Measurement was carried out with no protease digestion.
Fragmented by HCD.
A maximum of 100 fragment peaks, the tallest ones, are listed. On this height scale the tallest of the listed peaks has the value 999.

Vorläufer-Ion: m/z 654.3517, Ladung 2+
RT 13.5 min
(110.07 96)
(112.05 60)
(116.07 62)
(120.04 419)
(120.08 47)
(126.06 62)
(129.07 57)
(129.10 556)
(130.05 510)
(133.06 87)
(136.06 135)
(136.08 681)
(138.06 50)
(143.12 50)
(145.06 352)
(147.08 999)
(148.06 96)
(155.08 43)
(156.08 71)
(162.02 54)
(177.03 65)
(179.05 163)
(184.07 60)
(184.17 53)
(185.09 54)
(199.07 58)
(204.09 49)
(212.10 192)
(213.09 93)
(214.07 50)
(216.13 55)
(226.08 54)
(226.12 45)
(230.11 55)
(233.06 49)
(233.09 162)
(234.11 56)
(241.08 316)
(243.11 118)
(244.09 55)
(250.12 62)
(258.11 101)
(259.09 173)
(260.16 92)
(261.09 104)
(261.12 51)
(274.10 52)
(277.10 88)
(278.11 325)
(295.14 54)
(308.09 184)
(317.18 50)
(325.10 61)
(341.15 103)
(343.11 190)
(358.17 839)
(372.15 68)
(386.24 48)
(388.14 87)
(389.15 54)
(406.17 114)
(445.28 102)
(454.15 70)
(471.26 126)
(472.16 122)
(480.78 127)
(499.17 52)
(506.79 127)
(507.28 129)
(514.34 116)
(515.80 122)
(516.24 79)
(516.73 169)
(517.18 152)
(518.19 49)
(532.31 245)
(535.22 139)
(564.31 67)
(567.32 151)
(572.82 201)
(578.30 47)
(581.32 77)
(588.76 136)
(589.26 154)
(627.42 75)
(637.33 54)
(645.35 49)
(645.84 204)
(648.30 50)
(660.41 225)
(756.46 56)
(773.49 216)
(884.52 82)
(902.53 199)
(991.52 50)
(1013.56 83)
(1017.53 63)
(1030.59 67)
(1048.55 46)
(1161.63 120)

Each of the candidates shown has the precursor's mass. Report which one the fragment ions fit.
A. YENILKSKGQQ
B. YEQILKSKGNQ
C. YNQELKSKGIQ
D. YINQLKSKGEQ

Answer: C
b and y ions with a match: 4 for A, 5 for B, 19 for C and 4 for D.

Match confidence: confident, 99%
Assignments:
  147.08 y1
  136.08 imm Y
  130.05 y1-NH3
  278.11 b2
  532.31 y5
  660.41 y6
  773.49 y7
  645.84 parent-NH3++
  572.82 y10++
  902.53 y8
  535.22 b4
  507.28 y9-NH3++
  506.79 y9-H2O++
  515.80 y9++
  1161.63 b10
  243.11 int NQ
  406.17 b3
  261.09 b2-NH3
  445.28 y4
  258.11 int QE
  260.16 y2
  1013.56 y9-NH3
  884.52 y8-H2O
  581.32 b10++
  372.15 int NQE
  1030.59 y9
  564.31 y10-NH3++
  250.12 a2
  129.07 y1-H2O
  756.46 y7-NH3
  216.13 int KS
  230.11 int QE-CO
  389.15 b3-NH3
  317.18 y3
  648.30 b5
  991.52 b8
  518.19 b4-NH3
  645.35 parent-H2O++
  386.24 int SKGI
  1048.55 b9